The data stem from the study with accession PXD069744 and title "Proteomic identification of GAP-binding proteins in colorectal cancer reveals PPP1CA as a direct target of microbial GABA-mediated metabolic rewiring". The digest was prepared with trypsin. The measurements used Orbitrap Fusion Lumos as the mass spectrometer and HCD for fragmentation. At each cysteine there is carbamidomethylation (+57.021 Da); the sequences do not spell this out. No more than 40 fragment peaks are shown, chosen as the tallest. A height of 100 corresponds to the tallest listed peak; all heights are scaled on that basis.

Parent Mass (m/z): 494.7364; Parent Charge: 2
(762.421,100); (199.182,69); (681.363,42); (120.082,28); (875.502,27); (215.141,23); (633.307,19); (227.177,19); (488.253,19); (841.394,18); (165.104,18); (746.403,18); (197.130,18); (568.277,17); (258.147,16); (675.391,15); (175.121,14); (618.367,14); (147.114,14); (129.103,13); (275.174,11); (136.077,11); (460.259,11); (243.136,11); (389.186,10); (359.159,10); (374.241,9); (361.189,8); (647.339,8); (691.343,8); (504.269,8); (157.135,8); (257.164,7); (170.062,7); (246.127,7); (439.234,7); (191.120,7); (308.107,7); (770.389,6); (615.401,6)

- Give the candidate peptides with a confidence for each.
  FCLQ[+0.9840]YTR
Posterior probability: 99%
Runners-up: none in contention

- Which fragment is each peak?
  175.121 [y1]; 439.234 [y3]; 568.277 [y4]; 681.363 [y5]; 841.394 [y6]; 308.107 [b2]; 120.082 [immonium F]; 136.077 [immonium Y]

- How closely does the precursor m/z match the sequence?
  Taking 494.7315 as the calculated m/z, the error equals +9.9 ppm.

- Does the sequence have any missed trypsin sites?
  None.

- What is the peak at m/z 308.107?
  You are looking at b2 at m/z 308.107, which corresponds to the first 2 residues (FC), charge 1+.